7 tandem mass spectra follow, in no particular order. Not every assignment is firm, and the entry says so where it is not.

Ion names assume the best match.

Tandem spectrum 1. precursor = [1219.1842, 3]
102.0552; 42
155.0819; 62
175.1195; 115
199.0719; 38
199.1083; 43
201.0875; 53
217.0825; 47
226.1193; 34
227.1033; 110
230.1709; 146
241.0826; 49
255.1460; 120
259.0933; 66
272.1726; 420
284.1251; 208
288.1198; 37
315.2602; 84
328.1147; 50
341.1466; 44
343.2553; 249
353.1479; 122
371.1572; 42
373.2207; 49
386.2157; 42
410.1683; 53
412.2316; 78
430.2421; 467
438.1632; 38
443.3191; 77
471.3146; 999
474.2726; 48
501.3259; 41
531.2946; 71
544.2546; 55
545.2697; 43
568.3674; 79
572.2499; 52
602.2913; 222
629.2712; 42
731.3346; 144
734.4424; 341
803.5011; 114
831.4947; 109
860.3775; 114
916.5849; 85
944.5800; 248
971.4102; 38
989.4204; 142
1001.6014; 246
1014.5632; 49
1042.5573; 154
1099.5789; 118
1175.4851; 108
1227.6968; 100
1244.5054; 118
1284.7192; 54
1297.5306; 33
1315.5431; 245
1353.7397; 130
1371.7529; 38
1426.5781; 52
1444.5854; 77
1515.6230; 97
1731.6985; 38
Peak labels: y1 (175.1195); y2 (272.1726); y3 (373.2207); y4 (430.2421); y5 (545.2697); y6 (602.2913); y7 (731.3346); y8 (860.3775); y9 (989.4204); y11 (1175.4851); b1 (343.2553); b2 (471.3146); b3 (568.3674); b7 (1042.5573); b8 (1099.5789); y2-NH3 (255.1460); y4-H2O (412.2316); y9-H2O (971.4102); y12-H3PO4 (1244.5054); y13-H3PO4 (1315.5431); y14-H3PO4 (1444.5854); y15-H3PO4 (1515.6230); y17-H3PO4 (1731.6985); b5-H3PO4 (734.4424); b6-H3PO4 (831.4947); b7-H3PO4 (944.5800); b8-H3PO4 (1001.6014); b10-H3PO4 (1227.6968); b11-H3PO4 (1284.7192); b12-H3PO4 (1371.7529); a1 (315.2602); a2 (443.3191); a7 (1014.5632); internal GP (155.0819); internal ES-H2O (199.0719); internal TP (199.1083); internal EA (201.0875); internal ES (217.0825); internal QP (226.1193); internal PE (227.1033); internal EE-H2O (241.0826); internal EE (259.0933); internal GPE (284.1251); internal SEA (288.1198); internal GPEG (341.1466); internal PEGS (371.1572); internal PPS[Phospho]PL (572.2499); internal PPS[Phospho]PLG (629.2712); Imm-E (102.0552); whole tag (230.1709)
Best candidate: [TMT6plex]-LQPPS[Phospho]PLGPEGSVEESEAEAS[Phospho]GEEEEGDGTPR
Chance of being right: 99%
Alternatives: none in contention
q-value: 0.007

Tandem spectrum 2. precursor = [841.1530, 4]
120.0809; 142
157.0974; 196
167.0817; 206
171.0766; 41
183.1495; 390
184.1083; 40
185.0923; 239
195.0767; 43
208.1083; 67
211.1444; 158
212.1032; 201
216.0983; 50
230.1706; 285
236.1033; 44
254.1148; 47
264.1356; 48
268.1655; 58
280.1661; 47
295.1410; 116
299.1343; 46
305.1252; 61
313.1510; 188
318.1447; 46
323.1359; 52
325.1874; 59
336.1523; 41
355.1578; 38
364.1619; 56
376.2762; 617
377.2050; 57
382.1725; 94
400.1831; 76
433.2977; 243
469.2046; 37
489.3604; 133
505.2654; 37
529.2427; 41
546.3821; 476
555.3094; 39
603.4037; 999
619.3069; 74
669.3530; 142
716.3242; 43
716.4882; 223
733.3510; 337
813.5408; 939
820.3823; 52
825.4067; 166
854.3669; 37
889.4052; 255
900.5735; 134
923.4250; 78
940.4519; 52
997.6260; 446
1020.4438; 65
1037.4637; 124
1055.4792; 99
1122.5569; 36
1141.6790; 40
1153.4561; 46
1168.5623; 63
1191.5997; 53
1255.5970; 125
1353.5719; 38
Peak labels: y1 (376.2762); y2 (489.3604); y3 (546.3821); y4 (603.4037); y5 (716.4882); y6 (813.5408); y7 (900.5735); y8 (997.6260); y10 (1141.6790); b1 (377.2050); b2 (505.2654); b3 (619.3069); b4 (733.3510); b5 (820.3823); b3-CH4SO (555.3094); b4-CH4SO (669.3530); b4-NH3 (716.3242); b6-H3PO4 (889.4052); b8-H2O (1153.4561); b10-H2O (1353.5719); internal PS-CO (157.0974); internal PS-H2O (167.0817); internal PL-CO (183.1495); internal PN-CO (184.1083); internal PS (185.0923); internal PL (211.1444); internal PN (212.1032); internal NT (216.0983); internal PLG (268.1655); internal PNT-H2O (295.1410); internal SPN (299.1343); internal PNT (313.1510); internal PLGG (325.1874); internal SPNT (400.1831); Imm-F (120.0809); whole tag (230.1706)
Best candidate: [TMT6plex]-M[Oxidation]QNNSS[Phospho]PSISPNTSFTSDGSPSPLGGIK[TMT6plex]
Chance of being right: 95%
Alternatives: none in contention
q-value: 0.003

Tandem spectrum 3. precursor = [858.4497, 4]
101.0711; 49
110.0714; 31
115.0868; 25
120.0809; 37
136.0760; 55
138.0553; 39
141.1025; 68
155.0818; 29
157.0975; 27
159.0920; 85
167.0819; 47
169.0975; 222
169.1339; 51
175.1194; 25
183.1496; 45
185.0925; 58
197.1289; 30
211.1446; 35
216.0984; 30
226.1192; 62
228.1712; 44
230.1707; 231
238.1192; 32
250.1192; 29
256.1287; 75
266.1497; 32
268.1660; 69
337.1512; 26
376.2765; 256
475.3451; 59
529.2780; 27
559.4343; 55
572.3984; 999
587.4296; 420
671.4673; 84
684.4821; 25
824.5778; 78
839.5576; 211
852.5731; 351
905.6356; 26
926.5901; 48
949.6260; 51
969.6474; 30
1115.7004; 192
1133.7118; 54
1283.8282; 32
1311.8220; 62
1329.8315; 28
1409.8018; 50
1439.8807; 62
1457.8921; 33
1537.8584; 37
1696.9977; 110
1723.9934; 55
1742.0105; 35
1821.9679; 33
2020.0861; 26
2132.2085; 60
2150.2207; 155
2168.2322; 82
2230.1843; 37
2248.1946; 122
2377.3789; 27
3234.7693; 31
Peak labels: y1 (376.2765); y2 (475.3451); y3 (572.3984); y4 (671.4673); y6 (839.5576); y7 (926.5901); b1 (587.4296); b2 (684.4821); b4 (852.5731); b5 (949.6260); b7 (1133.7118); b9 (1329.8315); b10 (1457.8921); b7-H2O (1115.7004); b9-H2O (1311.8220); b10-H2O (1439.8807); b13-H3PO4 (1821.9679); a1 (559.4343); a4 (824.5778); internal PA-CO (141.1025); internal PS-CO (157.0975); internal PS-H2O (167.0819); internal PA (169.0975); internal PV-CO (169.1339); internal PS (185.0925); internal PV (197.1289); internal TN (216.0984); internal SPA-H2O (238.1192); internal SPA (256.1287); internal PPA (266.1497); internal PAV (268.1660); Imm-Q (101.0711); Imm-W (159.0920); whole tag (230.1707)
Best candidate: [TMT6plex]-K[TMT6plex]PPAPPSPVQS[Phospho]QS[Phospho]PSTNWSPAVPVK[TMT6plex]
Chance of being right: 25%
Alternatives: [TMT6plex]-K[TMT6plex]PPAPPSPVQSQS[Phospho]PS[Phospho]TNWSPAVPVK[TMT6plex] - 20%; [TMT6plex]-K[TMT6plex]PPAPPSPVQSQS[Phospho]PST[Phospho]NWSPAVPVK[TMT6plex] - 15%; [TMT6plex]-K[TMT6plex]PPAPPSPVQS[Phospho]QSPS[Phospho]TNWSPAVPVK[TMT6plex] - 10%
The peaks do not settle the modification site.

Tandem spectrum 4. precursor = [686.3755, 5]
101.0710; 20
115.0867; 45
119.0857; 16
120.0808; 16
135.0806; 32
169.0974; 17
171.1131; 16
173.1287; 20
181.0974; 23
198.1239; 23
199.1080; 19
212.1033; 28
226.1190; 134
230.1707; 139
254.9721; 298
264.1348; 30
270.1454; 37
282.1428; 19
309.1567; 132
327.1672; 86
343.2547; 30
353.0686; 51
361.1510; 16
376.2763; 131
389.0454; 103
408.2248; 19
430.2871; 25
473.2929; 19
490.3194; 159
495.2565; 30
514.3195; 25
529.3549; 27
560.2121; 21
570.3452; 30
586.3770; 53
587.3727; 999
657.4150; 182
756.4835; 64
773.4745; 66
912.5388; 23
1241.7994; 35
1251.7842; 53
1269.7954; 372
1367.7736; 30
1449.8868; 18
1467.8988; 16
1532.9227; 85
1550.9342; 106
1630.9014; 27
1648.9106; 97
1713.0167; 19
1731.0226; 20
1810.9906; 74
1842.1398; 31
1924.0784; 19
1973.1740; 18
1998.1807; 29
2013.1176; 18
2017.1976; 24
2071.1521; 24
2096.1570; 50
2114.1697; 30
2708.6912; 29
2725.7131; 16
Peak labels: y1 (376.2763); y2 (490.3194); y3 (587.3727); y5 (773.4745); b1 (343.2547); b2 (430.2871); b3 (529.3549); b4 (586.3770); b5 (657.4150); b6 (756.4835); b9 (1367.7736); y2-NH3 (473.2929); y3-NH3 (570.3452); b8-H3PO4 (912.5388); b9-H3PO4 (1269.7954); b11-H3PO4 (1467.8988); b12-H3PO4 (1648.9106); internal AV (171.1131); internal PT-H2O (181.0974); internal PQ-CO (198.1239); internal PT (199.1080); internal PN (212.1033); internal PQ (226.1190); internal ATP (270.1454); internal TPQ-H2O (309.1567); internal TPQ (327.1672); Imm-Q (101.0710); whole tag (230.1707)
Best candidate: [TMT6plex]-LSVGAVS[Phospho]SK[TMT6plex]PTT[Phospho]PTIATPQTVSVPNK[TMT6plex]
Chance of being right: 40%
Alternatives: [TMT6plex]-LSVGAVSS[Phospho]K[TMT6plex]PTT[Phospho]PTIATPQTVSVPNK[TMT6plex] - 25%; [TMT6plex]-LSVGAVS[Phospho]SK[TMT6plex]PTTPTIAT[Phospho]PQTVSVPNK[TMT6plex] - 10%; [TMT6plex]-LSVGAVSS[Phospho]K[TMT6plex]PTTPTIAT[Phospho]PQTVSVPNK[TMT6plex] - 10%
The peaks do not settle the modification site.

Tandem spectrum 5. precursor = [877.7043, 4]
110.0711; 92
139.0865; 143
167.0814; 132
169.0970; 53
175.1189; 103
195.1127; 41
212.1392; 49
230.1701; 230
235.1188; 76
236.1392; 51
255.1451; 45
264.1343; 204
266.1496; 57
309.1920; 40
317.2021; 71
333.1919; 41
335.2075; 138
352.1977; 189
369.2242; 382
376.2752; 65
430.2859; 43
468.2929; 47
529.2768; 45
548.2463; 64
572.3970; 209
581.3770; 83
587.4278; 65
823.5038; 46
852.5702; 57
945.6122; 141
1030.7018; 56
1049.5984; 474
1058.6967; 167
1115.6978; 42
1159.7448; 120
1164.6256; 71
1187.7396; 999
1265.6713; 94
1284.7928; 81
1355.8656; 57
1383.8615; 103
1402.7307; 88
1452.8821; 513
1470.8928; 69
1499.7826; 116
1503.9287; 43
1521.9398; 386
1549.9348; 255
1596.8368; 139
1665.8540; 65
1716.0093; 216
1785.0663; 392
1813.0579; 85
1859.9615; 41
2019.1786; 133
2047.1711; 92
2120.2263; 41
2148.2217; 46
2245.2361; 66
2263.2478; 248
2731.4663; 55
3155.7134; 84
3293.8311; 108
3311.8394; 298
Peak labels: y1 (175.1189); y3 (369.2242); y4 (468.2929); y5 (581.3770); y7 (823.5038); y9 (1049.5984); y10 (1164.6256); y11 (1265.6713); y12 (1402.7307); y13 (1499.7826); y14 (1596.8368); b1 (317.2021); b2 (430.2859); b5 (945.6122); b6 (1058.6967); b7 (1187.7396); b8 (1284.7928); b9 (1383.8615); y2-NH3 (255.1451); y3-NH3 (352.1977); y15-H3PO4 (1665.8540); y17-H3PO4 (1859.9615); b10-H3PO4 (1452.8821); b11-H3PO4 (1549.9348); a6 (1030.7018); a7 (1159.7448); a9 (1355.8656); internal PP (195.1127); internal PH (235.1188); internal PPHTD (548.2463); Imm-H (110.0711); whole tag (230.1701)
Best candidate: [TMT6plex]-SLTGK[TMT6plex]LEPVS[Phospho]PPS[Phospho]PPHTDPELELVPPR
Chance of being right: 99%
Alternatives: none in contention
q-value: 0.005

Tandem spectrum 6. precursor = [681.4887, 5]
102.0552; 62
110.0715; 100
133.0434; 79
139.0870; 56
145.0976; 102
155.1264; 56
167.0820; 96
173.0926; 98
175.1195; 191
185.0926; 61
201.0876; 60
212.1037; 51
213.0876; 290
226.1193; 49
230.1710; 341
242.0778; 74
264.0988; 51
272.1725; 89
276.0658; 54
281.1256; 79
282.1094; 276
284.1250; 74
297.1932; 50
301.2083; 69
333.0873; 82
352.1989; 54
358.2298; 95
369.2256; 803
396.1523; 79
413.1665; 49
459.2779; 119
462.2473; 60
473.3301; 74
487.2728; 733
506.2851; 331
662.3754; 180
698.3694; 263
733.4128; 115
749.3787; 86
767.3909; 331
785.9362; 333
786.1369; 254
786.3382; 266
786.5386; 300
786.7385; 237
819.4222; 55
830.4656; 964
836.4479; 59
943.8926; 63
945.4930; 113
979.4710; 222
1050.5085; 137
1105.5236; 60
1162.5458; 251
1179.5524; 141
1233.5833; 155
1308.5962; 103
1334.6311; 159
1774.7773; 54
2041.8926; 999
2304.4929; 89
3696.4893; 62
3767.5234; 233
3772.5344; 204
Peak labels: y1 (175.1195); y2 (272.1725); y3 (369.2256); y4 (506.2851); y6 (662.3754); y7 (733.4128); y8 (830.4656); y9 (945.4930); y10 (1105.5236); y11 (1162.5458); y12 (1233.5833); y13 (1334.6311); b1 (301.2083); b2 (358.2298); b3 (487.2728); b5 (698.3694); y3-NH3 (352.1989); b6-H3PO4 (767.3909); b8-H3PO4 (979.4710); b9-H3PO4 (1050.5085); b10-H3PO4 (1179.5524); b11-H3PO4 (1308.5962); a3 (459.2779); internal TA-CO (145.0976); internal TA (173.0926); internal PD-CO (185.0926); internal AE (201.0876); internal PN (212.1037); internal PD (213.0876); internal PAG (226.1193); internal C[Carbamidomethyl]D (276.0658); internal GEP (284.1250); internal GC[Carbamidomethyl]D (333.0873); internal PDAE (413.1665); internal PAGVH (462.2473); Imm-E (102.0552); Imm-H (110.0715); Imm-C(cam) (133.0434); whole tag (230.1710)
Best candidate: [TMT6plex]-AGEPNS[Phospho]PDAEEANS[Phospho]PDVTAGC[Carbamidomethyl]DPAGVHPPR
Chance of being right: 99%
Alternatives: none in contention
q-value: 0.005

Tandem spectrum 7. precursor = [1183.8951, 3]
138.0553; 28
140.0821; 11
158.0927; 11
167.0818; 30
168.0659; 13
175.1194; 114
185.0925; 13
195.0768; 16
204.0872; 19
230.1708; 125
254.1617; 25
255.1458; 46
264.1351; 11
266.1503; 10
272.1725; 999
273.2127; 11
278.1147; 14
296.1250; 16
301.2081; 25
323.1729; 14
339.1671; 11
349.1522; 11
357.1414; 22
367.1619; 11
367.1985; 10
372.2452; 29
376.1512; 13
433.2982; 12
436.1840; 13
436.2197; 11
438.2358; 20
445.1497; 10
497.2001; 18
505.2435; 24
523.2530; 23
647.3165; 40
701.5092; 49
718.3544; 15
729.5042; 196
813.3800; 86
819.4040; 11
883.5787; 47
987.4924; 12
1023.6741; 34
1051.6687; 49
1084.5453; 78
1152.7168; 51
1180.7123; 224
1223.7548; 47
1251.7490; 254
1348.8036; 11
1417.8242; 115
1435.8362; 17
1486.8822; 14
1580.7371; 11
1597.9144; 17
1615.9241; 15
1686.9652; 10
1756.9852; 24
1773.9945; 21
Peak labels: y1 (175.1194); y2 (272.1725); y5 (647.3165); y6 (718.3544); y7 (819.4040); y9 (987.4924); y10 (1084.5453); b1 (301.2081); b2 (372.2452); b3 (729.5042); b5 (883.5787); b7 (1051.6687); b8 (1180.7123); b9 (1251.7490); b10 (1348.8036); b11 (1435.8362); y1-NH3 (158.0927); y2-H2O (254.1617); y2-NH3 (255.1458); y16-H3PO4 (1580.7371); b11-H2O (1417.8242); b13-H2O (1615.9241); b14-H2O (1686.9652); b15-H3PO4 (1773.9945); a1 (273.2127); a3 (701.5092); a7 (1023.6741); a8 (1152.7168); a9 (1223.7548); internal PS-H2O (167.0818); internal PS (185.0925); internal PPA (266.1503); internal PGPA (323.1729); internal PSGD (357.1414); internal PPAT (367.1985); internal PYD (376.1512); internal PPATA (438.2358); internal PGPAEA (523.2530); whole tag (230.1708)
Best candidate: [TMT6plex]-AAK[TMT6plex]PGPAEAPSPTAS[Phospho]PSGDAS[Phospho]PPATAPYDPR
Chance of being right: 50%
Alternatives: [TMT6plex]-AAK[TMT6plex]PGPAEAPSPT[Phospho]ASPSGDAS[Phospho]PPATAPYDPR - 20%; [TMT6plex]-AAK[TMT6plex]PGPAEAPS[Phospho]PTASPSGDAS[Phospho]PPATAPYDPR - 15%; [TMT6plex]-AAK[TMT6plex]PGPAEAPSPTAS[Phospho]PS[Phospho]GDASPPATAPYDPR - 5%
The peaks do not settle the modification site.

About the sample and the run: Species sampled: Homo sapiens. The sample was digested using trypsin. The instrument used was Q Exactive HF-X. These are deconvoluted peaks, so an ion of higher charge, the precursor included, can appear at its 1+ m/z.